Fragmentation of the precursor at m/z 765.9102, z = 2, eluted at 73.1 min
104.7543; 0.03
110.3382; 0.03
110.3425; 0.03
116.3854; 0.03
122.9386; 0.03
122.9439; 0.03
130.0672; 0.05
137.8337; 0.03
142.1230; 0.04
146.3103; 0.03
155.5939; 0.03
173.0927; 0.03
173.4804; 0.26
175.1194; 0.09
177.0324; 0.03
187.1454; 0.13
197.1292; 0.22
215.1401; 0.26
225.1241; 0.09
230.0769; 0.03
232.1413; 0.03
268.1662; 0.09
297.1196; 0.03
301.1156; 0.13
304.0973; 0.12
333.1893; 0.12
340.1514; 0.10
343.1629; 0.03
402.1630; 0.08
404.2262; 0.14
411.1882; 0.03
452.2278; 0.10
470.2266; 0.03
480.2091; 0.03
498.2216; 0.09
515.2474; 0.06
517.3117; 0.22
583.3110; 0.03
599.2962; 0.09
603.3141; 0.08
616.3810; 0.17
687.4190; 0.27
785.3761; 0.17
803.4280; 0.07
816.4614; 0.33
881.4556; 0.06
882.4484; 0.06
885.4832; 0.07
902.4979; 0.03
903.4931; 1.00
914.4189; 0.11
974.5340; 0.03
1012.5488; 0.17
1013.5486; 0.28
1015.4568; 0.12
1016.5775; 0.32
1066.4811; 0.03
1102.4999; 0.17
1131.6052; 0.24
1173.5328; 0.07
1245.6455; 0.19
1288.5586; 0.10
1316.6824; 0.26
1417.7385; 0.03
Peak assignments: 175.1194 is y1 | 333.1893 is y3 | 404.2262 is y4 | 517.3117 is y5 | 616.3810 is y6 | 687.4190 is y7 | 816.4614 is y8 | 903.4931 is y9 | 1016.5775 is y10 | 1131.6052 is y11 | 1245.6455 is y12 | 1316.6824 is y13 | 1417.7385 is y14 | 215.1401 is b2 | 515.2474 is b5 | 885.4832 is y9-18 | 197.1292 is b2-18 | 268.1662 is b3-18 | 498.2216 is b5-17 | 187.1454 is a2 | 173.0927 is TA internal | 230.0769 is ND internal | 301.1156 is AND internal | 343.1629 is NDL internal | 402.1630 is TAND internal
Top candidate: ITANDLSEAVLASAR (99%)
Modifications: none; Chemical formula: C64H111N19O24; Precursor mass error: +0.6 ppm; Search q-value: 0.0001; Observed mass: 1529.806 Da; Residues whose order the peaks leave open: S13-A14
Probable second peptide in the scan: TDATPRPAAPVQLAVSLPETTR (3+), giving 603.3141 is y5 | 803.4280 is y7 | 881.4556 is b9 | 902.4979 is y8

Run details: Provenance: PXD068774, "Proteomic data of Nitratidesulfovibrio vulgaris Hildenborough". The sample is from Nitratidesulfovibrio vulgaris str. Hildenborough. Experimental condition: strain: Hildenborough DSM 644; material: whole cell pellet; treatment: no sulfamethoxazole; dose: 0 µM; medium: hydrogen, acetate, sulfate; time: day 31, late stationary phase; extract: tryptic digest of crude extract. Digestion protease: trypsin. How were the spectra acquired? On Orbitrap Fusion, using HCD.